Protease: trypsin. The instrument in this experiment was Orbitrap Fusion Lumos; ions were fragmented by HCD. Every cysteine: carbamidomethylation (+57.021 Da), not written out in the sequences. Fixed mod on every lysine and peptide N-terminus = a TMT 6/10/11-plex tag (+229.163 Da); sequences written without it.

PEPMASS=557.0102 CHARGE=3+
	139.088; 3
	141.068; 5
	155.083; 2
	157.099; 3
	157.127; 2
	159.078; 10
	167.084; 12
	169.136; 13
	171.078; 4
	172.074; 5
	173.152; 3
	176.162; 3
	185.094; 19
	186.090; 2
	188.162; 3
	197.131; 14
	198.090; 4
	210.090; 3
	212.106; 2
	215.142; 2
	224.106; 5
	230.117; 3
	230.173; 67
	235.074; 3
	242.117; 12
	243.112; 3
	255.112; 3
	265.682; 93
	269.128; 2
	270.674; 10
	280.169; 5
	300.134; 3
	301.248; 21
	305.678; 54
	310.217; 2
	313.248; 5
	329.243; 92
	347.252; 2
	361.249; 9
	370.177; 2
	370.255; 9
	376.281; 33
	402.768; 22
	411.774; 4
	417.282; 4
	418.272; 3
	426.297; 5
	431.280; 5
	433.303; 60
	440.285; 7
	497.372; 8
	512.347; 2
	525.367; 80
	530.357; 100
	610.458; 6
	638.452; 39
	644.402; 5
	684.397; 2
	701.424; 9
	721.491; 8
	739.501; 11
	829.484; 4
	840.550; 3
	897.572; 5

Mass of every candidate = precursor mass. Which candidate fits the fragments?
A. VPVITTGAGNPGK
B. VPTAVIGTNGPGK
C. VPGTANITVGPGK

Answer: A
Matched fragment ions of the b and y series: 14 for A, 7 for B and 6 for C.

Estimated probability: 99%
Ion assignments: y1 at 376.281, y2 at 433.303, y3 at 530.357, y3(2+) at 265.682, y4 at 644.402, y5 at 701.424, y7 at 829.484, b1 at 329.243, b2 at 426.297, b3 at 525.367, b4 at 638.452, b5 at 739.501, b6 at 840.550, b7 at 897.572, y3-H2O at 512.347, y5-NH3 at 684.397, b5-H2O at 721.491, a1 at 301.248, a3 at 497.372, a4 at 610.458, internal TG-H2O at 141.068, internal PG at 155.083, internal TG at 159.078, internal PV-CO at 169.136, internal GN at 172.074, internal GAG at 186.090, internal PV at 197.131, internal NP at 212.106, internal IT at 215.142, internal TGA at 230.117, internal AGN at 243.112, internal GNP at 269.128, internal GAGN at 300.134, internal PVI at 310.217, cleaved tag at 230.173